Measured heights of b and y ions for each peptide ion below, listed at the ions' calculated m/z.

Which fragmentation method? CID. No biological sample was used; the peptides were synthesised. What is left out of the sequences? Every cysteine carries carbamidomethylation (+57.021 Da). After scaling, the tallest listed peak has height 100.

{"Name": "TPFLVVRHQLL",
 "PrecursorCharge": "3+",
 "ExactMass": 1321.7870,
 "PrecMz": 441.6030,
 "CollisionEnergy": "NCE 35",
 "MZ": [132.102,199.108,245.186,333.706,346.176,373.245,383.240,407.253,432.774,459.260,475.782,489.316,510.303,539.811,562.851,596.353,611.377,864.541],
 "relInt": [4,11,5,4,4,4,16,9,47,2,9,19,2,67,100,33,44,2],
 "annotation": ["y1","b2","y2","y5++","b3","y3","y6++","b7++","y7++","b4","b8++","y8++","y4","b9++","y9++","b10++","y10++","y7"]}

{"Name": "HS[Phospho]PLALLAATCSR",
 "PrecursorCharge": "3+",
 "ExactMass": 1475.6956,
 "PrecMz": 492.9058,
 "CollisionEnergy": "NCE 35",
 "MZ": [175.119,201.562,211.594,258.104,262.151,293.623,297.637,305.065,333.155,350.165,389.697,402.117,406.707,422.182,442.225,446.239,477.744,481.758,515.201,523.229,528.268,586.238,586.826,594.266,608.283,651.799,665.304,699.323,778.388,812.407,883.444,954.481],
 "relInt": [2,2,1,2,27,3,5,2,9,6,9,7,47,25,100,2,39,10,1,45,33,10,3,30,19,2,19,45,1,25,6,1],
 "annotation": ["y1","b3++","y3++","b4++","y2","b5++","y5++","b2","y6++","b6++","y7++","b3","b7++","y3","b8++","y8++","b9++","y9++","b4","y4","b10++","b5","y11++","y5","b11++","b12++","y6","b6","y7","b7","b8","b9"]}

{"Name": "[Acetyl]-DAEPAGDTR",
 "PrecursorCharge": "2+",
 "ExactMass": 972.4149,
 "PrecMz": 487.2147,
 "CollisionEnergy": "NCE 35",
 "MZ": [175.119,229.082,276.167,308.656,358.124,373.177,391.194,408.696,448.215,455.177,519.252,526.214,583.236,616.305,698.263,745.348,799.310,816.385],
 "relInt": [3,8,4,18,32,5,2,17,7,13,2,4,5,100,2,2,2,1],
 "annotation": ["y1","b2","y2","y6++","b3","y7++","y3","y8++","y4","b4","y5","b5","b6","y6","b7","y7","b8","y8"]}

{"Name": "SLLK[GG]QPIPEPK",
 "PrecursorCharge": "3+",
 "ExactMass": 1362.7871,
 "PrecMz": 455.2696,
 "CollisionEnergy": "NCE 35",
 "MZ": [201.123,235.634,244.166,278.676,314.207,340.703,342.706,391.232,404.732,447.774,470.261,525.801,556.345,560.822,582.343,583.345,680.398,684.404],
 "relInt": [12,2,6,2,7,23,21,3,2,56,100,7,3,2,51,4,25,11],
 "annotation": ["b2","y4++","y2","b4++","b3","y6++","b5++","b6++","y7++","b7++","y4","y8++","b4","b9++","y9++","y5","y6","b5"]}

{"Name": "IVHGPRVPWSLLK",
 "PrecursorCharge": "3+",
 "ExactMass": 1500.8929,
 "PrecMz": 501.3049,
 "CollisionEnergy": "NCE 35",
 "MZ": [213.160,350.219,372.226,548.337,576.848,621.859,645.378,646.392,678.401,694.912,743.445],
 "relInt": [6,7,1,6,17,6,100,34,4,9,1],
 "annotation": ["b2","b3","y6++","y9++","y10++","b11++","y11++","y5","b12++","y12++","y6"]}

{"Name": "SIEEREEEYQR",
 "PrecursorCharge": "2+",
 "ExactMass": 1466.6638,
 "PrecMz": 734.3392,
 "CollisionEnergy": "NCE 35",
 "MZ": [303.178,330.166,459.209,466.241,501.722,505.239,569.760,583.254,595.283,615.310,634.281,647.283,690.823,724.326,744.352,853.369,873.395,1002.437,1138.512,1165.501,1293.559],
 "relInt": [3,3,1,44,1,50,100,2,38,9,6,2,15,31,8,18,24,49,1,7,18],
 "annotation": ["y2","b3","b4","y3","b8++","y7++","y8++","b9++","y4","b5","y9++","b10++","y10++","y5","b6","y6","b7","b8","y8","b9","b10"]}

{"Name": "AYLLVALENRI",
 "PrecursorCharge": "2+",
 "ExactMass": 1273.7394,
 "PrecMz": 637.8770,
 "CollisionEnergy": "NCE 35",
 "MZ": [235.108,348.192,402.246,461.276,520.827,531.289,560.344,572.330,644.373,715.410,744.465,814.478,873.508,927.562,987.551,1040.646,1143.652],
 "relInt": [2,6,8,7,1,14,14,100,7,19,13,10,8,4,2,1,3],
 "annotation": ["b2","b3","y3","b4","y9++","y4","b5","b10++","y5","y6","b7","y7","b8","y8","b9","y9","b10"]}

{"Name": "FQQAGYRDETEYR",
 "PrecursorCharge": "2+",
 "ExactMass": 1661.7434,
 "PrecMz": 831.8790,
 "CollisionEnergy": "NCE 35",
 "MZ": [276.134,338.182,404.193,467.225,475.230,532.251,568.273,594.768,630.286,694.315,695.315,697.315,744.823,758.345,812.342,851.416,966.443,968.443,1095.485,1196.533,1325.576,1488.639],
 "relInt": [6,80,5,4,2,1,31,3,7,6,2,58,1,2,15,9,67,2,27,7,100,18],
 "annotation": ["b2","y2","b3","y3","b4","b5","y4","y9++","y10++","y11++","b6","y5","b12++","y12++","y6","b7","b8","y7","b9","b10","b11","b12"]}